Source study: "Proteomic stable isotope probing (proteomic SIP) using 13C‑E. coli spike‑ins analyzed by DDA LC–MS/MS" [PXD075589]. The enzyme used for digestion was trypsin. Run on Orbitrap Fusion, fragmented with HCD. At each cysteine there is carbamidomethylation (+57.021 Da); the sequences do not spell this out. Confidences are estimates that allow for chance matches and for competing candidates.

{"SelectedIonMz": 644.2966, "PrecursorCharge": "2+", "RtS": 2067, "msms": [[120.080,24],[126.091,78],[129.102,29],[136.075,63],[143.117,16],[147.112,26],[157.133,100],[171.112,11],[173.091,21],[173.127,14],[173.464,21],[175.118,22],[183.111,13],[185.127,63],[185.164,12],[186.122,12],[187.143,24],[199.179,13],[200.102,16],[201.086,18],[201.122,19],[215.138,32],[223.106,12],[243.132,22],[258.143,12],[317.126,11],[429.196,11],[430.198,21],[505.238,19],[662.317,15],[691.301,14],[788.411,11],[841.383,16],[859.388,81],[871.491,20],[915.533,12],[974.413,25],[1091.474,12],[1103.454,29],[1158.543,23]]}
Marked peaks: 120.080 (immonium F), 157.133 (a2), 185.127 (b2), 258.143 (y3), 429.196 (b4), 691.301 (y7), 859.388 (y9), 974.413 (y10), 1103.454 (y11)
Proposed peptide: LAEDAPNFDGPAA (prob. 98%)
Modified residues: none
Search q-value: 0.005
Observed mass: 1286.579 Da
Order taken from the database: L1-A2, A5-P6, N7-G10, P11-A13